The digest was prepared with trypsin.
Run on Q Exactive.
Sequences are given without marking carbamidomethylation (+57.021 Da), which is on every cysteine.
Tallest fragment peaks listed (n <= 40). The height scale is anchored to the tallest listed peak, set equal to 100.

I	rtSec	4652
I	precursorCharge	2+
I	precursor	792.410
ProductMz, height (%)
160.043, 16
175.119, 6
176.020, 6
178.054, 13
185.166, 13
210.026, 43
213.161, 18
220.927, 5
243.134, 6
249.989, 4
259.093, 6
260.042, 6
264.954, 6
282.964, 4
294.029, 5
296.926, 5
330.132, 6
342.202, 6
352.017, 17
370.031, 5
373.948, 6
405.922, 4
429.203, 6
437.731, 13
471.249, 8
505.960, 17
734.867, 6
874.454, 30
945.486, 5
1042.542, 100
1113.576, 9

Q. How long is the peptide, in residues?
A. 15 amino acid residues.

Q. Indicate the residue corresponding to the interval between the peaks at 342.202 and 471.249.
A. Gap 129.047: glutamate (E), residue mass 129.043.

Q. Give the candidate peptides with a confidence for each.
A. VIEEAPAPGMTAELR
Reliability: very strong, 99%
Other possibilities: none in contention

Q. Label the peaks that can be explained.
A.
175.119: y(1)
185.166: a(2)
213.161: b(2)
243.134: internal-IE
259.093: internal-EE
330.132: internal-EEA
342.202: b(3)
437.731: y(8) 2+
471.249: b(4)
874.454: y(8)
945.486: y(9)
1042.542: y(10)
1113.576: y(11)

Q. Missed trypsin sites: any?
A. None present.

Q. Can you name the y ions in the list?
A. y1, y8, y9, y10 and y11.

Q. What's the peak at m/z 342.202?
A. The signal at m/z 342.202 is annotated b(3): the first 3 residues (VIE), charge 1+.